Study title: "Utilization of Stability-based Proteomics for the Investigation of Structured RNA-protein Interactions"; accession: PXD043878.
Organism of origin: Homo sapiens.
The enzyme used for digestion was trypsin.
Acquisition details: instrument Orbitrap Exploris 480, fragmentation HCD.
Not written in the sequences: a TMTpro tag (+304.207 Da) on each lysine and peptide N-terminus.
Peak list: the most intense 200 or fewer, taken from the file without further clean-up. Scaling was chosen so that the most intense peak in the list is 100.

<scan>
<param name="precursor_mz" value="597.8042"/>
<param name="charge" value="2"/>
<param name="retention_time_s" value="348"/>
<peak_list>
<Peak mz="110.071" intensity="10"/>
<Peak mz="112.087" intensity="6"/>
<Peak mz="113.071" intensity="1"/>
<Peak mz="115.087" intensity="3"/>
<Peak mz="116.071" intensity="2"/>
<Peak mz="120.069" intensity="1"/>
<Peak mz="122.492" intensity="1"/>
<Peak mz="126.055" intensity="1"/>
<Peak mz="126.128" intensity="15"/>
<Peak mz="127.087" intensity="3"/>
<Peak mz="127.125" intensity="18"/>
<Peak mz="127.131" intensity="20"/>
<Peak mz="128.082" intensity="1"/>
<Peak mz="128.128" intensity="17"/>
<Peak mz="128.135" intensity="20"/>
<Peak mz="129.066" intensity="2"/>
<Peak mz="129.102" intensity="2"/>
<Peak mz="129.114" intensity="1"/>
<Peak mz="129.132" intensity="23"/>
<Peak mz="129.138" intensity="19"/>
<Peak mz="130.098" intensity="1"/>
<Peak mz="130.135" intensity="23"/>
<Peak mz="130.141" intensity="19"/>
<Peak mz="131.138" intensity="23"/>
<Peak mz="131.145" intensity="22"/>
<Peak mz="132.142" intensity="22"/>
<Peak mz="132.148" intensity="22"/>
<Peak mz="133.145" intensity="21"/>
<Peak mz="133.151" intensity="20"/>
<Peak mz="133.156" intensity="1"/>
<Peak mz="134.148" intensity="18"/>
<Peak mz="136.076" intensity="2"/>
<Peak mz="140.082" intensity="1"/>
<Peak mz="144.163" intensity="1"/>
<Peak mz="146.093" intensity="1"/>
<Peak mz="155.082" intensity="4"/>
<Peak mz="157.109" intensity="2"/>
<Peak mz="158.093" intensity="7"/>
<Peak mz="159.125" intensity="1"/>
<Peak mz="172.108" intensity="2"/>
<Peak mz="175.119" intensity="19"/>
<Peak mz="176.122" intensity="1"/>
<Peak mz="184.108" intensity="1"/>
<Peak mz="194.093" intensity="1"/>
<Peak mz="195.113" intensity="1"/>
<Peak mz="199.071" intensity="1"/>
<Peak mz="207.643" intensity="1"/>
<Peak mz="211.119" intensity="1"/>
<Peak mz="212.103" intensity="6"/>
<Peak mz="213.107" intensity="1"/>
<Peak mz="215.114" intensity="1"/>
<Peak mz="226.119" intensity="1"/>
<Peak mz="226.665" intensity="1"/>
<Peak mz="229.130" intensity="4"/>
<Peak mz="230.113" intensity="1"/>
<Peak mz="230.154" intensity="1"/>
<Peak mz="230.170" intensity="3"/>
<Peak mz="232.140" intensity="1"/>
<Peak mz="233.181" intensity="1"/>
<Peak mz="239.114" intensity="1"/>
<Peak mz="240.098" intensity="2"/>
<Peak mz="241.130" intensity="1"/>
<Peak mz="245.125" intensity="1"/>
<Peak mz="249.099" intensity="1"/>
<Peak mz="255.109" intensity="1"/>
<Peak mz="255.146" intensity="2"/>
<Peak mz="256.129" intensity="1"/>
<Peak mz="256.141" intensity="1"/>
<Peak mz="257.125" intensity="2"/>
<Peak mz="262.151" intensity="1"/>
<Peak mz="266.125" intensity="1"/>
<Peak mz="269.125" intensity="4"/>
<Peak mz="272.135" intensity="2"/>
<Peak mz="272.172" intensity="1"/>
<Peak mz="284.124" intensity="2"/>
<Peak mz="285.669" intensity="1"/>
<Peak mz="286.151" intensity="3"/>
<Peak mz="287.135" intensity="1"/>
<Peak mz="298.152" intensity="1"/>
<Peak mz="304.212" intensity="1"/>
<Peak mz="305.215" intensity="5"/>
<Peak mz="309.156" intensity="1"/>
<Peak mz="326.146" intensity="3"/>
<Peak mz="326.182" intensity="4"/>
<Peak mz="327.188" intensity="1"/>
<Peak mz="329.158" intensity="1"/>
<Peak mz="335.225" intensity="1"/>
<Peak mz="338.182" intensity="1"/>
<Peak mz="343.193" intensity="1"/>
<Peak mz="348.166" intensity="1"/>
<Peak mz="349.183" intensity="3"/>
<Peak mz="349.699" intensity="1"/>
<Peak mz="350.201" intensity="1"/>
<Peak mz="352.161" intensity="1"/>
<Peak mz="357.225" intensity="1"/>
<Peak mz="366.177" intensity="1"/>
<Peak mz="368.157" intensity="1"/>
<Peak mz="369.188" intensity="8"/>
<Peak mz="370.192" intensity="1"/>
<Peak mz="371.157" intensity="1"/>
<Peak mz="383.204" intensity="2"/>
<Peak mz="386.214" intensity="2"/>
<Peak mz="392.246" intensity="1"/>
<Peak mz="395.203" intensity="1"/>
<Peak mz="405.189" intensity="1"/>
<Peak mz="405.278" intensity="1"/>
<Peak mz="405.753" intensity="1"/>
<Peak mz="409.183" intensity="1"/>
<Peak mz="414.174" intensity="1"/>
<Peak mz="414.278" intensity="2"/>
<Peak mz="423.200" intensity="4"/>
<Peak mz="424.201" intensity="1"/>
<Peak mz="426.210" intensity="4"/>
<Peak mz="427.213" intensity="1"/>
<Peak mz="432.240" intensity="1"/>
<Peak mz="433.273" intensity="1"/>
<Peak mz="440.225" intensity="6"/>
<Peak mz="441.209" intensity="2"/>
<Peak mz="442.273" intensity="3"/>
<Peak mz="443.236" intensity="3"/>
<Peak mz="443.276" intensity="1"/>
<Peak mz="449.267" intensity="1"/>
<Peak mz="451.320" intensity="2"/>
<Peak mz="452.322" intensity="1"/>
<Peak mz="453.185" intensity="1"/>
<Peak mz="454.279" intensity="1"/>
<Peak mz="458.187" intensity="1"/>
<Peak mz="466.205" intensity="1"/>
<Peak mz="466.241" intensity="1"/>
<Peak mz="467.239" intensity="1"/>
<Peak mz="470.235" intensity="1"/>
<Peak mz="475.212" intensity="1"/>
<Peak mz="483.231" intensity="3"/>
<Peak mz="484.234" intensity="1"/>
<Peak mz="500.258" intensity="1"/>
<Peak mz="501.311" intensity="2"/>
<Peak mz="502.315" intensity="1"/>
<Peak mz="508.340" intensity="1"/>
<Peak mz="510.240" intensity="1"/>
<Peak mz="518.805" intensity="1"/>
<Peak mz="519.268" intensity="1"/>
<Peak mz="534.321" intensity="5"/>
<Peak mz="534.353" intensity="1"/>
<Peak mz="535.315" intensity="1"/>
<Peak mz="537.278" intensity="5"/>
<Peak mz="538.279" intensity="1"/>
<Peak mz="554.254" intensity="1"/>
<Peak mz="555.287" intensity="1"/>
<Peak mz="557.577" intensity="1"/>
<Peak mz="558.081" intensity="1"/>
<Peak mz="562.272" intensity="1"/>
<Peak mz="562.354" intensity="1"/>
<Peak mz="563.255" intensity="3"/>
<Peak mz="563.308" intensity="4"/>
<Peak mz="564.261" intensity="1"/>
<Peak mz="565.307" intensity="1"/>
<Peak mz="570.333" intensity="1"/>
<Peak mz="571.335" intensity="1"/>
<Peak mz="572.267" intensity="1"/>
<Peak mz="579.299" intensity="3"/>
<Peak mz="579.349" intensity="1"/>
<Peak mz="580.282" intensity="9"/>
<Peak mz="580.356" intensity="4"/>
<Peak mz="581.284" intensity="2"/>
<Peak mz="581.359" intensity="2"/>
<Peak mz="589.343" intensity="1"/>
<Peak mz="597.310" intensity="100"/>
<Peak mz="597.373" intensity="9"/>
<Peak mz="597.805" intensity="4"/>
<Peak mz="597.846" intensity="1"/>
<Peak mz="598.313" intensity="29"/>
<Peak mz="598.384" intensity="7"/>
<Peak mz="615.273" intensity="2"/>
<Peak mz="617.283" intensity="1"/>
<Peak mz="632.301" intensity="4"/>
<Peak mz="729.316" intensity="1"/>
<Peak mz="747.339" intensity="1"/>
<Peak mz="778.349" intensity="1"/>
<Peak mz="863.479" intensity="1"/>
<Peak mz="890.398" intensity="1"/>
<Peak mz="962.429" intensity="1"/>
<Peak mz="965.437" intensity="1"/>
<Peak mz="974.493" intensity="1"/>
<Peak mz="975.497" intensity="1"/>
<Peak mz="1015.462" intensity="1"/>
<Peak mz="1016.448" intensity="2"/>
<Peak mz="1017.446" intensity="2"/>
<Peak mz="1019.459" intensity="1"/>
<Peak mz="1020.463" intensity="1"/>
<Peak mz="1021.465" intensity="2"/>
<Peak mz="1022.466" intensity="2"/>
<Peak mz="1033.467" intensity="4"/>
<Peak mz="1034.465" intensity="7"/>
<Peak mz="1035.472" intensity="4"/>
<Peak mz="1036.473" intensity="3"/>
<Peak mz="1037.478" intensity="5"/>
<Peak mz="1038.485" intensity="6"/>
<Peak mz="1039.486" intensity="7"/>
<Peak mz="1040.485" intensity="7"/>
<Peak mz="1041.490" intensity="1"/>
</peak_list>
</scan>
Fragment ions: immonium R-NH3 (112.087), tag reporter (126.128), tag reporter (127.125), tag reporter (127.131), tag reporter (128.128), tag reporter (128.135), immonium R (129.114), tag reporter (129.132), tag reporter (129.138), tag reporter (130.135), tag reporter (130.141), tag reporter (131.138), tag reporter (131.145), tag reporter (132.142), tag reporter (132.148), tag reporter (133.145), tag reporter (133.151), tag reporter (133.156), tag reporter (134.148), y1-H2O (157.109), y1-NH3 (158.093), y1 (175.119), y1 isotope (176.122), y2-NH3 (245.125), y2 (262.151), cleaved tag (305.215), y3 (349.183), b1 (392.246), b2 (449.267), a3 (535.315), b3 (563.308), precursor^2 (597.805), y6-NH3 (615.273), y6 (632.301), y7-NH3 (729.316)
Peptide matches:
  SGNPGESSR, 0.95
Molecular formula: C41[13C]7H80N14[15N]2O19 | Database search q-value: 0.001 | From protein: Target of rapamycin complex subunit LST8 (MLST8, Q9BVC4) | Organism: Homo sapiens | Residues whose order the peaks leave open: P4-E6